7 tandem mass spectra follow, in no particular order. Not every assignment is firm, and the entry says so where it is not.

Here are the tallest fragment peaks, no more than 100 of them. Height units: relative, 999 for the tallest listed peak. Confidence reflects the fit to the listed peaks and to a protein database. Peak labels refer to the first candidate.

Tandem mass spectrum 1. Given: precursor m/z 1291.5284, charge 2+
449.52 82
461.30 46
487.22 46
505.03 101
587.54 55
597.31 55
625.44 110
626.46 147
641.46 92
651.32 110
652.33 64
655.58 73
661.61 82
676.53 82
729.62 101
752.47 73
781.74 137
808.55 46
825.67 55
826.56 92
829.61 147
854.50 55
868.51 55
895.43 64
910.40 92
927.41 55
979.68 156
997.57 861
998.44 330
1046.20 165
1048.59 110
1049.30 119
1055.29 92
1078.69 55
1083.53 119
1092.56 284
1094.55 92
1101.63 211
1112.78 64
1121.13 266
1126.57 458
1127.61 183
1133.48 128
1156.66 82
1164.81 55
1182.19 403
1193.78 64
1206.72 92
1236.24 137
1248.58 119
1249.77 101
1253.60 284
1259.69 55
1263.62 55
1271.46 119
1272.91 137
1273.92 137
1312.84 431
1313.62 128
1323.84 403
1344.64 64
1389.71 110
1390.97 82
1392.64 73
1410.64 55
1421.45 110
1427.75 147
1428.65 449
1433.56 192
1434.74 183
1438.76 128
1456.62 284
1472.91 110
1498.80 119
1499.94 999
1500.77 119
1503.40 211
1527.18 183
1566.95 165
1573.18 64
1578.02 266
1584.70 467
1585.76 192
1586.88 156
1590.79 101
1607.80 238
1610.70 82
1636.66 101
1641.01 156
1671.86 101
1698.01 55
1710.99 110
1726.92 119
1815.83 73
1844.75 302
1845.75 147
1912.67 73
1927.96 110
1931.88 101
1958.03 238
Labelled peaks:
mz,ion
652.33,y6
854.50,y8 +SD
1313.62,y12
1428.65,y13 +D
1844.75,y17
1083.53,b9
1584.70,b13
1671.86,b14 +S
1815.83,b16 +GS
487.22,y5-H2O
1410.64,y13-H2O
1610.70,y15-H2O
808.55,b7-NH3
1912.67,b17-H2O
1126.57,a10
1585.76,b13 iso1
1845.75,y17 iso1
Best match: AFYEINSEEADWESGSDFEGGN(+0.98)K, 80%
Neutral mass: 2581.042 Da

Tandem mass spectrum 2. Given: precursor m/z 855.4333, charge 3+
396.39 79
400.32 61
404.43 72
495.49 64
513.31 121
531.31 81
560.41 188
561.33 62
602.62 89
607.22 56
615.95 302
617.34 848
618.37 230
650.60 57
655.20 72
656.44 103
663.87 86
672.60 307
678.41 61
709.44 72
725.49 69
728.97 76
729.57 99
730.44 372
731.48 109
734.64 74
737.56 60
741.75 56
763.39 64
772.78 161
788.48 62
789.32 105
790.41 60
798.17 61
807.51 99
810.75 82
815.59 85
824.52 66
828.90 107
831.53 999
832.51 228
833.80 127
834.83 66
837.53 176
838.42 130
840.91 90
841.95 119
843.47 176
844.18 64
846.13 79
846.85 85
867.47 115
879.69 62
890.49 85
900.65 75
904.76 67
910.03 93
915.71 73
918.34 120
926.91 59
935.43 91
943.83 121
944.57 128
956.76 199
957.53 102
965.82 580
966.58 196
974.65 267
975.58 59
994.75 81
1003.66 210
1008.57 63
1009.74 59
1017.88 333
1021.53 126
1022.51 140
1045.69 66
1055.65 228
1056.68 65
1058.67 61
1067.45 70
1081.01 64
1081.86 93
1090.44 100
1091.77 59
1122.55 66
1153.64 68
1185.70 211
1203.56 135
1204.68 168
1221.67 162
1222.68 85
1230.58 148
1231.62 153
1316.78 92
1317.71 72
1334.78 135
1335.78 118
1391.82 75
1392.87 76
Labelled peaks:
mz,ion
560.41,y5
617.34,y6 +G
730.44,y7 +I
831.53,y8 +T
944.57,y9 +I
1230.58,y12 +GN(+0.98)N
615.95,y12++
672.60,y13++ +L
728.97,y14++ +I
772.78,y15++ +S
828.90,y16++ +L
879.69,y17++ +T
1017.88,y19++ +FE
531.31,b6
678.41,b7 +F
807.51,b8 +E
1021.53,b10 +TL
1221.67,b12 +SI
1334.78,b13 +L
1391.82,b14 +G
867.47,b17++ +N(+0.98)NI
918.34,b18++ +T
974.65,b19++ +I
513.31,b6-H2O
890.49,b9-H2O
1316.78,b13-H2O
965.82,b19-H2O++
561.33,y5 iso1
618.37,y6 iso1
731.48,y7 iso1
832.51,y8 iso1
1222.68,b12 iso1
1317.71,b13-H2O iso1
1335.78,b13 iso1
1392.87,b14 iso1
Best match: ESGGTVFETLSILGN(+0.98)NITIGGVDNR, 70%; or ESGGTVFETLSILGNN(+0.98)ITIGGVDNR, 25%
Neutral mass: 2563.278 Da

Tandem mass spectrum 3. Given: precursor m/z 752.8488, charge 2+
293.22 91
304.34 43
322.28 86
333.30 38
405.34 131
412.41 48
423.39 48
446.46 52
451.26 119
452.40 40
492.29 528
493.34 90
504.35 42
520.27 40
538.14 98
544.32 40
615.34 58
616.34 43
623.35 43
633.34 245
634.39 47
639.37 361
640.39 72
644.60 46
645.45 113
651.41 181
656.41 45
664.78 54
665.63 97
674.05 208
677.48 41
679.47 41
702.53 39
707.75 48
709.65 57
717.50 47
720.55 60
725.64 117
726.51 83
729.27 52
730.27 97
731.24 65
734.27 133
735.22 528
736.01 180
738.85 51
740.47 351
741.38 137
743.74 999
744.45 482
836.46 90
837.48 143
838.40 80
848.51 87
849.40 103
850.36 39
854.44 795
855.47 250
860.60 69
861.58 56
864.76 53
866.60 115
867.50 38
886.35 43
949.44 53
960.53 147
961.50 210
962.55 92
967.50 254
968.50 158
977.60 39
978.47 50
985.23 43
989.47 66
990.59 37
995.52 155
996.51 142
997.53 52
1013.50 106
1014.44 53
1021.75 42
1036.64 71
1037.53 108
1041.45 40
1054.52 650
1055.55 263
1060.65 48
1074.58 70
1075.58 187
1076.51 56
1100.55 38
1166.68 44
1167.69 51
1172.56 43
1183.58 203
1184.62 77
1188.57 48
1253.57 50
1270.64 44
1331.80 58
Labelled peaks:
mz,ion
405.34,y3 +TER
492.29,y4 +S
639.37,y5 +F
740.47,y6 +T
854.44,y7 +N
967.50,y8 +L
1054.52,y9 +S
674.05,y11++ +YE
322.28,b3 +TGY
451.26,b4 +E
538.14,b5 +S
651.41,b6 +L
1013.50,b9 +NTF
1100.55,b10 +S
836.46,y7-H2O
837.48,y7-NH3
949.44,y8-H2O
1036.64,y9-H2O
1037.53,y9-NH3
520.27,b5-H2O
633.34,b6-H2O
848.51,b8-H2O
849.40,b8-NH3
995.52,b9-H2O
623.35,a6
1183.58,y10 or b11-H2O
743.74,parent-H2O++
452.40,b4 iso1
493.34,y4 iso1
634.39,b6-H2O iso1
640.39,y5 iso1
741.38,y6 iso1
838.40,y7-NH3 iso1
850.36,b8-NH3 iso1
855.47,y7 iso1
968.50,y8 iso1
1014.44,b9 iso1
1055.55,y9 iso1
Best match: TGYESLNTFSTER, 99%
Modifications: none; Calculated mass: 1503.6842 Da; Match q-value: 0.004; Neutral mass: 1503.683 Da

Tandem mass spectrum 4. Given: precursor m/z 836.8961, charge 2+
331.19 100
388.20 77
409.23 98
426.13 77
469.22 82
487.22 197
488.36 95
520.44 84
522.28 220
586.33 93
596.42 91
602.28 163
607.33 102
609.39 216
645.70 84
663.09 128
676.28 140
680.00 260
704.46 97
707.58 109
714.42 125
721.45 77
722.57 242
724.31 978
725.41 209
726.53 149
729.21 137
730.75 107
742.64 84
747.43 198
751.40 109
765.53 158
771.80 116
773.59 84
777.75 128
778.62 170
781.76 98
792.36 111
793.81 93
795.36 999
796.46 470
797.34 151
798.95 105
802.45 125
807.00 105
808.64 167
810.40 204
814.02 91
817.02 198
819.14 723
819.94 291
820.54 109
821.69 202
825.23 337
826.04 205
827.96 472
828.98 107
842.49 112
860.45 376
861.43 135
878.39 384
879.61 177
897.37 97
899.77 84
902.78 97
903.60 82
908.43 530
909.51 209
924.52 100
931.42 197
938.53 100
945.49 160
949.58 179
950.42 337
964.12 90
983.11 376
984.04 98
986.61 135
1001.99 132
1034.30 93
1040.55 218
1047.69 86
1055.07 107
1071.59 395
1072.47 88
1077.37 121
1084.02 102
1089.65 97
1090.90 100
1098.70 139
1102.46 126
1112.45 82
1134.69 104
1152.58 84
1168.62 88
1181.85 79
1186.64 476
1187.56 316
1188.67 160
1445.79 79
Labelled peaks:
mz,ion
409.23,y3 +FSR
522.28,y4 +I
609.39,y5 +S
724.31,y6 +N(+0.98)
795.36,y7 +A
908.43,y8 +I
1071.59,y9 +Y
1186.64,y10 +D
331.19,b4
388.20,b5 +G
487.22,b6 +V
602.28,b7 +D
878.39,b9 +YI
469.22,b6-H2O
860.45,b9-H2O
931.42,b10-H2O
827.96,parent-H2O++
725.41,y6 iso1
796.46,y7 iso1
861.43,b9-H2O iso1
909.51,y8 iso1
1072.47,y9 iso1
1187.56,y10 iso1
Best match: ASGDGVDYIAN(+0.98)SIFSR, 99%
Modifications: deamidation on N11; Calculated mass: 1671.7740 Da; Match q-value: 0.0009; Neutral mass: 1671.778 Da

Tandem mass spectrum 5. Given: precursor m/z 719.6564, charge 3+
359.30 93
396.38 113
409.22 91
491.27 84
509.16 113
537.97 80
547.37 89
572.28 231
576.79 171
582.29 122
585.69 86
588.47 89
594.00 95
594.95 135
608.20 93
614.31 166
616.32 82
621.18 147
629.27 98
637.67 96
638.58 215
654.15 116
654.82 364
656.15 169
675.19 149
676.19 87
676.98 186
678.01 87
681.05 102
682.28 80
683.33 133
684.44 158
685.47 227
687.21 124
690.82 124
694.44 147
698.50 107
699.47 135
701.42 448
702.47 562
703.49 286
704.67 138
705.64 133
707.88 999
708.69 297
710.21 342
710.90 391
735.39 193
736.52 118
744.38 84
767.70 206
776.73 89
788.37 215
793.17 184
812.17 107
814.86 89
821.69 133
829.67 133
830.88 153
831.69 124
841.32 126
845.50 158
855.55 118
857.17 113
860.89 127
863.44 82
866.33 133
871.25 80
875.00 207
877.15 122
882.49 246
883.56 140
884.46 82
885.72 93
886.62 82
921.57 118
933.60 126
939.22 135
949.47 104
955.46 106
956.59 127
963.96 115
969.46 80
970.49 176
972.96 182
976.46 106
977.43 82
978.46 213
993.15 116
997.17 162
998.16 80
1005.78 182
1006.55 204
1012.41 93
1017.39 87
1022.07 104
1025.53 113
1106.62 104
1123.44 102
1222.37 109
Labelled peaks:
mz,ion
409.22,y3 +YVK
572.28,y4 +Y
735.39,y5 +Y
882.49,y6 +F
969.46,y7 +S
685.47,y12++
1022.07,y18++
614.31,b5
701.42,b6 +S
788.37,b7 +S
1017.39,b10 +GN(+0.98)G
537.97,b11++ +G
594.95,b12++ +N
875.00,b16++
956.59,b17++ +Y
683.33,b6-H2O
736.52,y5 iso1
883.56,y6 iso1
Best match: NVRDESSGN(+0.98)GGNSFYYYVK, 90%
Modifications: deamidation on N9; Calculated mass: 2155.9447 Da; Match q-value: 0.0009; Neutral mass: 2155.947 Da

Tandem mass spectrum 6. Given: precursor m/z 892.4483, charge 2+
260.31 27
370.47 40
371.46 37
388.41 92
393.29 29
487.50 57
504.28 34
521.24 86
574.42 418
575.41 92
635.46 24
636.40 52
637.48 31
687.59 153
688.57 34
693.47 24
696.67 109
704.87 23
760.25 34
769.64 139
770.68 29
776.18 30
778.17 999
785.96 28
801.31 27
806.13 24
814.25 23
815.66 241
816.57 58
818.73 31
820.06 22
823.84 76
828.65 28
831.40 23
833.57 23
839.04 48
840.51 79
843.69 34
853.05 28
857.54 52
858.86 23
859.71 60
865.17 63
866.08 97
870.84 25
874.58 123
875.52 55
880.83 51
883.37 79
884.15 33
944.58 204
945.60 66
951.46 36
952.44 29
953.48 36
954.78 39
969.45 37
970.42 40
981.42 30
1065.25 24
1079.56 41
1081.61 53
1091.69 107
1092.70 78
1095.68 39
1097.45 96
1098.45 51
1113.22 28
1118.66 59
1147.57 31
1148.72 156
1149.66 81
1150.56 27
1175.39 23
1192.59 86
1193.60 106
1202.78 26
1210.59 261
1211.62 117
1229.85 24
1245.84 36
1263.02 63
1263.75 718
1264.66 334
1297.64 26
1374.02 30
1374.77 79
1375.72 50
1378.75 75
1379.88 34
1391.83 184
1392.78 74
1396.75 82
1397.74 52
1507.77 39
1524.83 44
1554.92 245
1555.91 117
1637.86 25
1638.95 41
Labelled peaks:
mz,ion
260.31,y2 +LK
388.41,y3 +Q
487.50,y4 +V
574.42,y5 +S
687.59,y6 +I
815.66,y7 +Q
944.58,y8 +E
1091.69,y9 +F
1148.72,y10 +G
1263.75,y11 +N(+0.98)
1391.83,y12 +Q
696.67,y12++
1554.92,y13 +Y
778.17,y13++
393.29,b3 +TQY
521.24,b4 +Q
636.40,b5 +N(+0.98)
693.47,b6 +G
840.51,b7 +F
969.45,b8 +E
1097.45,b9 +Q
1210.59,b10 +I
1297.64,b11 +S
1396.75,b12 +V
1524.83,b13 +Q
1637.86,b14 +L
1374.77,y12-NH3
504.28,b4-NH3
951.46,b8-H2O
1079.56,b9-H2O
1192.59,b10-H2O
1193.60,b10-NH3
1378.75,b12-H2O
1507.77,b13-NH3
575.41,y5 iso1
688.57,y6 iso1
816.57,y7 iso1
945.60,y8 iso1
1092.70,y9 iso1
1098.45,b9 iso1
1149.66,y10 iso1
1211.62,b10 iso1
1264.66,y11 iso1
1375.72,y12-NH3 iso1
1379.88,b12-H2O iso1
1392.78,y12 iso1
1397.74,b12 iso1
1555.91,y13 iso1
Best match: TQYQN(+0.98)GFEQISVQLK, 98%
Modifications: deamidation on N5; Calculated mass: 1782.8788 Da; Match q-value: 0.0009; Neutral mass: 1782.882 Da

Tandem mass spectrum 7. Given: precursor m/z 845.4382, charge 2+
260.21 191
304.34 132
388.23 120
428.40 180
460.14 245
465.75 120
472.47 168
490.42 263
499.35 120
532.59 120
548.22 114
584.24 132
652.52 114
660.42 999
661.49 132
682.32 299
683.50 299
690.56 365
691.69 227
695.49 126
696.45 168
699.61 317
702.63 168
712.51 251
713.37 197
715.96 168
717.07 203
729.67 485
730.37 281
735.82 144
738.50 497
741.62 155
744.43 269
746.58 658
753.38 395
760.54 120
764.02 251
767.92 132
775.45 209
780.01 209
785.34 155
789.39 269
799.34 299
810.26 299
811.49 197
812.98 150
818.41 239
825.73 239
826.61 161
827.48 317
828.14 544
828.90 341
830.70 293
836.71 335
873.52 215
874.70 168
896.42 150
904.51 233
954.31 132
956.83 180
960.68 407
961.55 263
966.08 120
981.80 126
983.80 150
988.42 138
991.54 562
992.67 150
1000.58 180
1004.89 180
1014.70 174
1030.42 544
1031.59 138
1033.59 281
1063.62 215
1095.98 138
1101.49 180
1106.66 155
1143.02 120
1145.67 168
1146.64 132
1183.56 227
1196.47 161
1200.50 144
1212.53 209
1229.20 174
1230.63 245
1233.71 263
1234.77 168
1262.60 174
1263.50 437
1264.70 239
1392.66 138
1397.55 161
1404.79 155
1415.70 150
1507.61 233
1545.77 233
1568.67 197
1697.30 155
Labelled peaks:
mz,ion
260.21,y2 +IK
460.14,y4 +AE
660.42,y6 +SI
873.52,y8 +NV
960.68,y9 +S
1233.71,y12 +SN(+0.98)A
738.50,y14++ +NQ
730.37,b7
1030.42,b10 +SNV
1230.63,b12 +SI
799.34,b8-H2O
1212.53,b12-H2O
836.71,parent-H2O++
661.49,y6 iso1
961.55,y9 iso1
1234.77,y12 iso1
Best match: ITNQSN(+0.98)ASNVSIAEIK, 60%; or ITN(+0.98)QSNASNVSIAEIK, 20%; or ITNQ(+0.98)SNASNVSIAEIK, 10%
Neutral mass: 1688.862 Da

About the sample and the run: The study covers Bathymodiolus thermophilus and Bathymodiolus azoricus. Protease: trypsin. Fragment tolerance: 0.5 m/z.